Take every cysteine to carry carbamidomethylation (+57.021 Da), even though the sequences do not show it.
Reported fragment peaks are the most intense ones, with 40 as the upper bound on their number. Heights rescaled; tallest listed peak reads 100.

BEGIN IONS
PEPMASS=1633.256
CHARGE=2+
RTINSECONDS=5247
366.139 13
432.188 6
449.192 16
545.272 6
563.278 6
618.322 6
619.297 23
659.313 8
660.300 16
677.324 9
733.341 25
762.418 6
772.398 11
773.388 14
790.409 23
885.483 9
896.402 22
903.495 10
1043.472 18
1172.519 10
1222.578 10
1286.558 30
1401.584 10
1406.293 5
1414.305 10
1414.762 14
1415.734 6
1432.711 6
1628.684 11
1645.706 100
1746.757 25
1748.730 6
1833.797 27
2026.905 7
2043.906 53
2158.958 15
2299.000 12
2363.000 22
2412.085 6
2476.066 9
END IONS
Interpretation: TAGYGINILGM(+15.99)DPLSTPFDNEFYNGLCNR
Confidence: confident
Mods: oxidation on M11; Explained intensity: 89%; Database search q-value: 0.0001; Measured neutral mass: 3264.497 Da; Order taken from the database: T1-I6, G10-M11, P13-L14, P17-F18, G25-L26, C27-R29
Identified fragments: 1645.706 [y13], 2043.906 [y17], 1286.558 [y10], 1833.797 [y15], 733.341 [y6], 1746.757 [y14], 790.409 [b8], 619.297 [y5], 2363.000 [y20], 896.402 [y7], 1043.472 [y8], 449.192 [y3], 660.300 [b7-NH3], 2158.958 [y18], 773.388 [b8-NH3], 2299.000 [y20-CH4SO], 1628.684 [y13-NH3], 772.398 [b8-H2O], 1222.578 [b12], 1172.519 [y9], 903.495 [b9], 1401.584 [y11], 885.483 [b9-H2O], 677.324 [b7], 659.313 [b7-H2O], 2026.905 [y17-NH3], 545.272 [b6-H2O], 563.278 [b6], 2412.085 [y21-CH4SO], 432.188 [b5-H2O], 1432.711 [b14], 762.418 [a8]

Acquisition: The biological material was derived from Homo sapiens. Conditions of this sample: material: depleted plasma; time: baseline; treatment: none (pre-treatment); clinical group: axial spondyloarthritis, responder. Proteolysis was carried out with trypsin. Analysis was carried out on Q Exactive HF.